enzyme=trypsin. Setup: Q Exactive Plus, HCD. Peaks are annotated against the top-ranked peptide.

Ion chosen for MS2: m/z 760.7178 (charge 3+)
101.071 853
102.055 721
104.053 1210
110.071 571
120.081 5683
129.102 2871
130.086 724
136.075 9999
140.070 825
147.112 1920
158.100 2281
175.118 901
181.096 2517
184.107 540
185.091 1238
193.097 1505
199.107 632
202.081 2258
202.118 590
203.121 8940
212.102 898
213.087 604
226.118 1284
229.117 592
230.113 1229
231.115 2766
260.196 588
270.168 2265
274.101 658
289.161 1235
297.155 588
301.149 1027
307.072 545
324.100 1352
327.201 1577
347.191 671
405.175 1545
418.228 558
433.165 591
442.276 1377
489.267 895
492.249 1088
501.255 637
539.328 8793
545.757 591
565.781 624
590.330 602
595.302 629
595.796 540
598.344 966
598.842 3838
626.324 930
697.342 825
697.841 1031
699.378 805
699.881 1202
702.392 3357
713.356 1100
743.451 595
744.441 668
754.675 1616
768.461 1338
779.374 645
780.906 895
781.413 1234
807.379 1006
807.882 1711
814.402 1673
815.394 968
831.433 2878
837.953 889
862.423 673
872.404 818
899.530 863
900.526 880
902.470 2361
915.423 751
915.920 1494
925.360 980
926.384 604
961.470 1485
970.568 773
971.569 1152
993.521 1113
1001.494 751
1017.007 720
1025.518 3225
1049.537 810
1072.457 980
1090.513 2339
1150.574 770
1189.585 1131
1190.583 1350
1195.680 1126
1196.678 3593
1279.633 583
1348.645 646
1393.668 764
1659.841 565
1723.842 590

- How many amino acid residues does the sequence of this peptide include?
  The peptide has 20 residues.

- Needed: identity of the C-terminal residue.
  Residue: arginine (R).

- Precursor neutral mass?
  First m/z − 1.00728, then × 3: 2279.132 Da.

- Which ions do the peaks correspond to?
    175.12 y1 +R
  442.28 y4 +PLG
  539.33 y5 +P
  270.17 y5^2+
  702.39 y6 +Y
  831.43 y7 +E
  902.47 y8 +A
  1049.54 y9 +F
  1279.63 y11 +ET
  1723.84 y15
  862.42 y15^2+
  1025.52 y18^2+ +PTK
  231.12 b2 +MV
  501.26 b9^2+
  565.78 b10^2+ +E
  814.40 y7-17
  1659.84 y15-64
  993.52 y18-64^2+
  1017.01 y18-17^2+
  203.12 a2
  181.10 PT-18 internal
  199.11 PT internal
  229.12 VE internal
  327.20 PTK internal
  102.06 imm(E)
  104.05 imm(M)
  120.08 imm(F)
  136.08 imm(Y)

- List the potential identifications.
  MVPTKPM(ox)TVETFAEYPPLGR
Estimated probability: 99%
Other possibilities: none
Another precursor seems to contribute: QTGYSEGYGFVEFTSHAAAEK (3+, m/z 760.35): y1 147.11, b2 230.11, y3 347.19, y4 418.23, y5 489.27, y6 626.32, y7 713.36, y9 961.47, y10 1090.51, y11 1189.59, y13 1393.67